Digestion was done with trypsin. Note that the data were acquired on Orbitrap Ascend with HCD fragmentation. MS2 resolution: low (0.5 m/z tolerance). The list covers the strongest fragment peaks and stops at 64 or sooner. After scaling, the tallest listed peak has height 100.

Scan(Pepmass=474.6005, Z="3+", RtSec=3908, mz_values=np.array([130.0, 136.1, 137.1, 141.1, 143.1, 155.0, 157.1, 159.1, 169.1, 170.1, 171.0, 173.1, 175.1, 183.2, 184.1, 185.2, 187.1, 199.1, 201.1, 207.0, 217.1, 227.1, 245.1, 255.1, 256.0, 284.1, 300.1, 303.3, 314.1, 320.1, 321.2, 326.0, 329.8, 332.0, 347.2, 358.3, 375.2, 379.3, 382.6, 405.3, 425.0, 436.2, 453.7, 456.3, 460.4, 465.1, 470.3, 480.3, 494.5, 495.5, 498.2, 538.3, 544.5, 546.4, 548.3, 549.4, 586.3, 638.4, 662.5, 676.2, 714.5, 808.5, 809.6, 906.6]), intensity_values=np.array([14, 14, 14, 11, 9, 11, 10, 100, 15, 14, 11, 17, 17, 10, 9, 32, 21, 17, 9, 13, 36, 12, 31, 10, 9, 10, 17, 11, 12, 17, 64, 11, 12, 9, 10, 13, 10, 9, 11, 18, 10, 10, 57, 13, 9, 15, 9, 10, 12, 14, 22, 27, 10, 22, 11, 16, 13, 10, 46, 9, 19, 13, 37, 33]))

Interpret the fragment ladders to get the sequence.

For precursor m/z 474.6005 and charge 3+: neutral mass 1420.780 Da.

y-ion ladder, read starting at the C-terminus, from H2O plus a proton (19.018):
y? 185.2: +166.2 = an open gap
y? 321.2: +136.0 = an open gap
y? 436.2: +115.0 = D
y? 549.4: +113.2 = L/I
y? 662.5: +113.1 = L/I
y? 809.6: +147.1 = F
y? 906.6: +97.0 = P
From: last y ion; to: whole peptide (MH+); difference: 515.2 = an open gap

Sequence with mass gaps: <515.2>PFLLD<136.0><166.2>. Leu and Ile weigh the same, so both are written L.

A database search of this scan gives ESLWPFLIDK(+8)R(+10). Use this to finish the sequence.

515.2 = ESLW (calculated 515.238)
136.0 = K(+8) (calculated 136.109)
166.2 = R(+10) (calculated 166.109)
The peptide's calculated mass is 1420.783 Da.

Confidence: 0.99
Peak labels: immonium W (159.1), y1 (185.2), b2-H2O (199.1), b2 (217.1), y2 (321.2), y5^2+ (332.0), y6^2+ (405.3), y3 (436.2), y7^2+ (453.7), b4-H2O (498.2), y4 (549.4), y5 (662.5), y6 (809.6), y7 (906.6)